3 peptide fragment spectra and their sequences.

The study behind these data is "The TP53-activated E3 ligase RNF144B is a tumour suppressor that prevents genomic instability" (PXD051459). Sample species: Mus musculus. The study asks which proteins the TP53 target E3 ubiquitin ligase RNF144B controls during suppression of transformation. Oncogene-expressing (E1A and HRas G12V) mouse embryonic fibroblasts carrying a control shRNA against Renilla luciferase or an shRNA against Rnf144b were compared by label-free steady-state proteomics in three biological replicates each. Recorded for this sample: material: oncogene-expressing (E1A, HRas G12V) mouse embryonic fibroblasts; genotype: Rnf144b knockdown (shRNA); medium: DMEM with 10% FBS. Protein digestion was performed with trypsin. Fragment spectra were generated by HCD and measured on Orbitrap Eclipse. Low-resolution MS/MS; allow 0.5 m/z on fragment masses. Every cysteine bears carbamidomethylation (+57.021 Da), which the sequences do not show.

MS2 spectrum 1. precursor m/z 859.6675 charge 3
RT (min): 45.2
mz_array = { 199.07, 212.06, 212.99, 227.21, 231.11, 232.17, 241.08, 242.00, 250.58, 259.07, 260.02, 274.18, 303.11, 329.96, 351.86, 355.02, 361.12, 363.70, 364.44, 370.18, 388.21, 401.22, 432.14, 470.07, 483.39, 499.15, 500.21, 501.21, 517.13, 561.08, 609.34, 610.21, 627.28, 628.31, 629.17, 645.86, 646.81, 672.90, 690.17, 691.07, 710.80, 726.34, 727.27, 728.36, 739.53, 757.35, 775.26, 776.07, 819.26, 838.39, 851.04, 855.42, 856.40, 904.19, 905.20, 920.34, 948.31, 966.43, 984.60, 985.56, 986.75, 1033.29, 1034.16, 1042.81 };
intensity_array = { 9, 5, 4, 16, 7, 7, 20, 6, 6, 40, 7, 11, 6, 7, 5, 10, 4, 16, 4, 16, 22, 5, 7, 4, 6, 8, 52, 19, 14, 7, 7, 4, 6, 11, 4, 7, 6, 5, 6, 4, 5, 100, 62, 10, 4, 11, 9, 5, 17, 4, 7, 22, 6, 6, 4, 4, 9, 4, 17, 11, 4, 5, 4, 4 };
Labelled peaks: 274.18 = y2 +RV, 500.21 = y4 +PE, 726.34 = y6 +PE, 363.70 = y6^2+, 855.42 = y7 +E, 984.60 = y8 +E, 232.17 = b2 +AC, 303.11 = b3 +A, 432.14 = b4 +E, 690.17 = b6 +EE, 819.26 = b7 +E, 948.31 = b8 +E, 838.39 = y7-17, 920.34 = a8, 501.21 = y4 iso1, 727.27 = y6 iso1, 856.40 = y7 iso1, 985.56 = y8 iso1
Peptide candidates:
1) ACAEEEEEEEEEEEEPEPERV [0.99]
Mass error: -2.4 ppm
Residues whose order the peaks leave open: A1-C2, P16-E17, P18-E19, R20-V21

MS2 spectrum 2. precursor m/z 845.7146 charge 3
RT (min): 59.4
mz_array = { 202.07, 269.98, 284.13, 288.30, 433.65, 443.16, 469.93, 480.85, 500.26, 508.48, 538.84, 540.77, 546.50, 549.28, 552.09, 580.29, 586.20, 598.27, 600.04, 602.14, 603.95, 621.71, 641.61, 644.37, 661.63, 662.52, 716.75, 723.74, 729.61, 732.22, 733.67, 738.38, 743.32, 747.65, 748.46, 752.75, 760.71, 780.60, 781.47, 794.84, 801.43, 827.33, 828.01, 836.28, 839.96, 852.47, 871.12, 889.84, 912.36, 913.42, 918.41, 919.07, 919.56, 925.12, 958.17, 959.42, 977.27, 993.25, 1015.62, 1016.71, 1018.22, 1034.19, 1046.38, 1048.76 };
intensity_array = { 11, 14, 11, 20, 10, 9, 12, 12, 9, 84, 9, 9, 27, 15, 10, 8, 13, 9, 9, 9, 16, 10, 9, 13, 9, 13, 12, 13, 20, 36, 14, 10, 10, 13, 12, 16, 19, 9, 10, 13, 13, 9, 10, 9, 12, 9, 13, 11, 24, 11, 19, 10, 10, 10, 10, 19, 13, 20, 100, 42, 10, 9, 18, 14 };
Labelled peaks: 546.50 = y5, 732.22 = y7 +AD, 918.41 = y8 +W, 1015.62 = y9 +P, 508.48 = y9^2+, 500.26 = b4, 959.42 = b8, 1046.38 = b9 +S, 603.95 = b10^2+ +C, 644.37 = y6-17, 827.33 = b7-17, 839.96 = prec-18^3+, 1016.71 = y9 iso1
Peptide candidates:
1) KLEENDDDSCLNSPWADNTALK [0.99]
Mass error: -0.4 ppm
Residues whose order the peaks leave open: K1-E4, N5-D8, L11-S13, A16-D17, N18-K22

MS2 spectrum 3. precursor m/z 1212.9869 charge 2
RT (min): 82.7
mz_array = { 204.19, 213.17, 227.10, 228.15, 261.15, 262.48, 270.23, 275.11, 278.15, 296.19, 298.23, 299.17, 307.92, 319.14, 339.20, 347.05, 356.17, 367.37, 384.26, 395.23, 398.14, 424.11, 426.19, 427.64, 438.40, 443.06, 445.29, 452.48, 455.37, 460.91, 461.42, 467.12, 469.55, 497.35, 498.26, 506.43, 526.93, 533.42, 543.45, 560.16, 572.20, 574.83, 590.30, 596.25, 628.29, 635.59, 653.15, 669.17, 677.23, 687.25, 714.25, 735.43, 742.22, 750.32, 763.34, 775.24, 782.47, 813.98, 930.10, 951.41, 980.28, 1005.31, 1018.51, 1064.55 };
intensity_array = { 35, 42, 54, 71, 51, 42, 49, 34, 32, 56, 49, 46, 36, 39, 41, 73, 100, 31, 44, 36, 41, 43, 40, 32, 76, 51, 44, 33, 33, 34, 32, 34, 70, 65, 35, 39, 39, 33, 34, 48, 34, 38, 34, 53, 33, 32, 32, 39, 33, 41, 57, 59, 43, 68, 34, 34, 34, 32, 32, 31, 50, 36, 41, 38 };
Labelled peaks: 750.32 = y6, 980.28 = y8 +DD, 228.15 = b3 +GGL, 384.26 = b5 +VG, 497.35 = b6 +L
Peptide candidates:
1) GGLVGLVDYPDDDEDDDEDEDK [0.90]
Mass error: -0.8 ppm
Residues whose order the peaks leave open: G1-L3, V4-G5, V7-E14, D17-K22